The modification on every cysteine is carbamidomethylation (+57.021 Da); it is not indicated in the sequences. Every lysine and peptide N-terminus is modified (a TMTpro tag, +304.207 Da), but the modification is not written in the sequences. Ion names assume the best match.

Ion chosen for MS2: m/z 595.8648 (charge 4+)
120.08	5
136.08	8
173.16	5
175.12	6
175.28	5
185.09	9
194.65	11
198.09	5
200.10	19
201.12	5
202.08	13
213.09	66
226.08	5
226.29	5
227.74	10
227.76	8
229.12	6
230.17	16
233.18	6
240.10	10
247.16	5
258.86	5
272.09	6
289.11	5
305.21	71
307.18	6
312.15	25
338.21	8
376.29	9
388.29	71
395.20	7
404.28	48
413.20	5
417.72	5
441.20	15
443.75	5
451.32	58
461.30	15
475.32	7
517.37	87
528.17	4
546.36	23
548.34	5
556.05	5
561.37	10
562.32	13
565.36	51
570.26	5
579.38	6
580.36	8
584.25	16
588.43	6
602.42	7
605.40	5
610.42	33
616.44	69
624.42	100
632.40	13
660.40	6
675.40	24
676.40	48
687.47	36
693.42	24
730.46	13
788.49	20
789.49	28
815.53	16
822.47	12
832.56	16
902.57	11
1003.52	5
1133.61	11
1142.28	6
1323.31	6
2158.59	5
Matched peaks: {"185.09": "int(PD-CO)", "200.10": "int(AQ)", "201.12": "int(VE-CO)", "213.09": "int(PD)", "229.12": "int(VE)", "305.21": "intact tag", "312.15": "int(PDV)", "376.29": "a(1)+", "404.28": "b(1)+", "441.20": "int(PDVE)", "451.32": "y(1)+", "517.37": "b(2)+", "548.34": "y(2)-NH3+", "561.37": "int(QK)", "565.36": "y(2)+", "616.44": "b(3)+", "624.42": "b(6)++", "632.40": "int(AQK)", "676.40": "y(3)-NH3+", "687.47": "b(4)+", "693.42": "y(3)+", "730.46": "b(8)++", "815.53": "b(5)+", "822.47": "y(4)+", "1133.61": "y(7)+"}
Candidate peptides:
* VIVAQKPDVEQNK | almost certain, 99%
PTMs: only the fixed ones | Molecular formula: C88[13C]21H185N21[15N]6O30 | Calculated mass: 2379.4307 Da | Mass error: -0.3 ppm | Intensity explained: 61% | Bonds covered: 11 of 12 | Taxon: Homo sapiens | Observed mass: 2379.430 Da

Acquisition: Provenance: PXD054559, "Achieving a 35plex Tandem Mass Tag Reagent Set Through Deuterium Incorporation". Origin (species): Homo sapiens. Experimental condition: material: cells. Protein cleavage by trypsin. The spectra were recorded with HCD fragmentation.